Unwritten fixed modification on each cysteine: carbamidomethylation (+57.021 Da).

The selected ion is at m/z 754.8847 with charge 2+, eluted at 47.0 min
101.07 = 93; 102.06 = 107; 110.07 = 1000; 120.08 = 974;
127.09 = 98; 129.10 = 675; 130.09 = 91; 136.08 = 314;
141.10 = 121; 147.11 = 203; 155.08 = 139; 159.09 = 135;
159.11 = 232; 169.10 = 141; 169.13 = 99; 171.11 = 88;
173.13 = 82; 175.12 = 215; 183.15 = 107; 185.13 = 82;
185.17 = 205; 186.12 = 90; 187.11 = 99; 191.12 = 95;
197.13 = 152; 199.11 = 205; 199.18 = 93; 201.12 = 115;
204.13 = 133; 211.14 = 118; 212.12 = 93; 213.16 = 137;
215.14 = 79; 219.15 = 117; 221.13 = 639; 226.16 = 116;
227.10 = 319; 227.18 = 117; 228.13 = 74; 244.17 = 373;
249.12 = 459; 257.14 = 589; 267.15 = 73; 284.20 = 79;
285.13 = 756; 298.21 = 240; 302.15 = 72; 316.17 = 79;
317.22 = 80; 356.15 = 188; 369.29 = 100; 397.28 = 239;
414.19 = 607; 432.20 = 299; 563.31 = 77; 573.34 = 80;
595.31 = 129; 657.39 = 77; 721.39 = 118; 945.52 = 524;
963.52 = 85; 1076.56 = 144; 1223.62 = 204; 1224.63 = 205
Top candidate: TFAPEEISAM(ox)VLGK
How sure: 99%
Formula: C67H109N15O22S | Theoretical neutral mass: 1507.7592 Da | Measured neutral mass: 1507.755 Da | Order taken from the database: T1-F2, P4-E5, E6-I7, S8-V11
Peaks accounted for:
- 102.06: immonium E
- 120.08: immonium F
- 129.10: y1-H2O+
- 130.09: y1-NH3+
- 147.11: y1+
- 186.12: y2-H2O+
- 187.11: y2-NH3+
- 204.13: y2+
- 221.13: a2+
- 249.12: b2+
- 302.15: b3-H2O+
- 316.17: int. FAP
- 317.22: y3+
- 356.15: int. PEE
- 563.31: y11-CH4SO++
- 595.31: y11++
- 657.39: y7-CH4SO+
- 721.39: y7+
- 945.52: y9-H2O+
- 963.52: y9+

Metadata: Sample origin: Macrostomum lignano. Enzymatic digestion was performed using trypsin. Spectra from Q Exactive, fragmentation method HCD.